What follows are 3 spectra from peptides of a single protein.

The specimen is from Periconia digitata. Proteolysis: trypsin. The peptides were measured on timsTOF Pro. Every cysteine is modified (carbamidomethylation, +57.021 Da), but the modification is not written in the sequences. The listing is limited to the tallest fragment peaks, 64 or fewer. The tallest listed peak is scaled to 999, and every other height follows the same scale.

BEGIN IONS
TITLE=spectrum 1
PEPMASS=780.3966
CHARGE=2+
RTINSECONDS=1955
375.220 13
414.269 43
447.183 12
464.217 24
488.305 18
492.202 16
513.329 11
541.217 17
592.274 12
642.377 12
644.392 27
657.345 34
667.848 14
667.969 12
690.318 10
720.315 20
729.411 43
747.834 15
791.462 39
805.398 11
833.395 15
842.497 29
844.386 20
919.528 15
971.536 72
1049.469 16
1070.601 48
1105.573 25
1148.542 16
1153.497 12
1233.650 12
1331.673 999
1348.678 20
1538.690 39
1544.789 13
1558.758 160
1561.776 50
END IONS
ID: EVPEGEQFGVLLDK
Match probability: 99%
Fragment matches: 375.220 = y3, 488.305 = y4, 541.217 = internal PEGEQ, 644.392 = y6, 657.345 = y12-18^2, 791.462 = y7, 919.528 = y8, 1105.573 = y10, 1331.673 = y12

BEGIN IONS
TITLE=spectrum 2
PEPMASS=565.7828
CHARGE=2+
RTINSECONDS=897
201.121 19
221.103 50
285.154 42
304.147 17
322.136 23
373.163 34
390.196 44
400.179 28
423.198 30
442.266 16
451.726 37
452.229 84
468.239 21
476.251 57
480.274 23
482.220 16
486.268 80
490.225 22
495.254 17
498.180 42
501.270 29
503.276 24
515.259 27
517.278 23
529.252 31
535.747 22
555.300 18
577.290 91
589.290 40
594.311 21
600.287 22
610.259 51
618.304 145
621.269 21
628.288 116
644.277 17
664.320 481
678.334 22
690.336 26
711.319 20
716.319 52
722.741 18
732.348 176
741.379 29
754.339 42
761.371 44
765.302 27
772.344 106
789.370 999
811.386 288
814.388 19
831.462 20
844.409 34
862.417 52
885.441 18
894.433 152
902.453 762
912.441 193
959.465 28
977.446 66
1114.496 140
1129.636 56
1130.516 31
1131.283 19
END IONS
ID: EVLGNDIDQK
Match probability: 99%
Fragment matches: 201.121 = a2, 285.154 = internal LGN, 373.163 = y3-17, 390.196 = y3, 400.179 = internal LGND, 451.726 = y8^2, 495.254 = b5-18, 501.270 = y9^2, 503.276 = y4, 600.287 = y5-18, 618.304 = y5, 628.288 = b6, 732.348 = y6, 741.379 = b7, 772.344 = y7-17, 789.370 = y7, 885.441 = y8-17, 902.453 = y8
Probably mixed in: GYTFSTTAER [z=2] - 322.136 = b3, 577.290 = y5, 664.320 = y6, 811.386 = y7, 912.441 = y8

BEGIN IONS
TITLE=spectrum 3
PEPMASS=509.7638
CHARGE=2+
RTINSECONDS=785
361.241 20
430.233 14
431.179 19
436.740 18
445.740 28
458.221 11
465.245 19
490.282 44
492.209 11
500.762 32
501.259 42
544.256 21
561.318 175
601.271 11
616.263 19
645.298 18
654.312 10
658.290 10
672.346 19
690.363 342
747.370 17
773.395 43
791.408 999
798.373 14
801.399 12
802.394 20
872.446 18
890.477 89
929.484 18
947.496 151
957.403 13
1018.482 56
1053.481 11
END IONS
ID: AGVTEAELTK
Match probability: 90%
Fragment matches: 361.241 = y3, 436.740 = y8-18^2, 445.740 = y8^2, 458.221 = b5, 465.245 = y9-18^2, 490.282 = y4, 500.762 = parent-18^2, 501.259 = parent-17^2, 561.318 = y5, 658.290 = b7, 672.346 = y6-18, 690.363 = y6, 773.395 = y7-18, 791.408 = y7, 890.477 = y8, 929.484 = y9-18, 947.496 = y9

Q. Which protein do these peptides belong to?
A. Alanine--tRNA ligase (ALA1, A0A9W4U9F2).

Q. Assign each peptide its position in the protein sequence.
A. EVPEGEQFGVLLDK (621-634), EVLGNDIDQK (716-725), AGVTEAELTK (742-751).

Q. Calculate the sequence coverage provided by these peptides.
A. The sequence coverage is 34 of 1065 residues, equal to 3%.